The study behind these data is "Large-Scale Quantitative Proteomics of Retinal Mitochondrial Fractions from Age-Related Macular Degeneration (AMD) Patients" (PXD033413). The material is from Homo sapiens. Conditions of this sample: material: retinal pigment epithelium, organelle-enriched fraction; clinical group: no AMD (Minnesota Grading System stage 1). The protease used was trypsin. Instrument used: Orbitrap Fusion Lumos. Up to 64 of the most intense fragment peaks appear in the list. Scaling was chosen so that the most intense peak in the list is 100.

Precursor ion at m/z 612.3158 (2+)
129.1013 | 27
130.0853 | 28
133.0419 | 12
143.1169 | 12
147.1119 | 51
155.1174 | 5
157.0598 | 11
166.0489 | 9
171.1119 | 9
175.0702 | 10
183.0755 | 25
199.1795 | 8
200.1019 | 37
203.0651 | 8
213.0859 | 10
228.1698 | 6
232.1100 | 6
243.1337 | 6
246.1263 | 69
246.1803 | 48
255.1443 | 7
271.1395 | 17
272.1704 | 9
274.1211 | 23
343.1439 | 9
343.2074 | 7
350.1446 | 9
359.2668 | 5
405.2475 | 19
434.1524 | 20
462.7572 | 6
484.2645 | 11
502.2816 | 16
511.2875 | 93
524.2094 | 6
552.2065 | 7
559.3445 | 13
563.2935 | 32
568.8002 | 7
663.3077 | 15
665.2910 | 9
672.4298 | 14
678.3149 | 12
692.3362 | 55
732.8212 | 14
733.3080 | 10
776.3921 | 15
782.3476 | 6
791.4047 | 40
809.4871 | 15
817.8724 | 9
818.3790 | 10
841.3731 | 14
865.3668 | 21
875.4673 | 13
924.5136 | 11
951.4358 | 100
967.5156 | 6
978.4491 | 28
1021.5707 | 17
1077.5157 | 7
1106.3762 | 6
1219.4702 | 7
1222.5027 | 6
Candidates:
  SDPDHLAELVK - firm
Modified residues: none | Monoisotopic mass: 1222.6194 Da | Cleavages seen: 9 of 10 | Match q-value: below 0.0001 | Protein: Unconventional myosin-VI (MYO6, Q9UM54) | Position in protein: 772-782 | Residues the ladder does not order: A7-E8
Matched peaks:
129.1013 | 27 y1-H2O
130.0853 | 28 y1-NH3
133.0419 | 12 none
143.1169 | 12 none
147.1119 | 51 y1
155.1174 | 5 none
157.0598 | 11 none
166.0489 | 9 none
171.1119 | 9 none
175.0702 | 10 a2
183.0755 | 25 none
199.1795 | 8 none
200.1019 | 37 none
203.0651 | 8 b2
213.0859 | 10 none
228.1698 | 6 y2-H2O
232.1100 | 6 none
243.1337 | 6 none
246.1263 | 69 none
246.1803 | 48 y2
255.1443 | 7 none
271.1395 | 17 none
272.1704 | 9 none
274.1211 | 23 none
343.1439 | 9 none
343.2074 | 7 none
350.1446 | 9 int. PDH
359.2668 | 5 y3
405.2475 | 19 y7++
434.1524 | 20 none
462.7572 | 6 y8++
484.2645 | 11 none
502.2816 | 16 y9-H2O++
511.2875 | 93 y9++
524.2094 | 6 a5
552.2065 | 7 b5
559.3445 | 13 y5
563.2935 | 32 none
568.8002 | 7 y10++
663.3077 | 15 int. PDHLAE
665.2910 | 9 b6
672.4298 | 14 y6
678.3149 | 12 none
692.3362 | 55 none
732.8212 | 14 none
733.3080 | 10 none
776.3921 | 15 none
782.3476 | 6 none
791.4047 | 40 none
809.4871 | 15 y7
817.8724 | 9 none
818.3790 | 10 none
841.3731 | 14 none
865.3668 | 21 b8
875.4673 | 13 none
924.5136 | 11 y8
951.4358 | 100 none
967.5156 | 6 none
978.4491 | 28 b9
1021.5707 | 17 y9
1077.5157 | 7 b10
1106.3762 | 6 none
1219.4702 | 7 none
1222.5027 | 6 none
Likely also present: C(+57.02)LC(+57.02)VEGYAPR, charge 2, m/z 612.78; its peaks: y2 272.1704 | b2 274.1211 | y3 343.2074 | b3 434.1524 | y5 563.2935 | y6 692.3362 | y7 791.4047 | y8 951.4358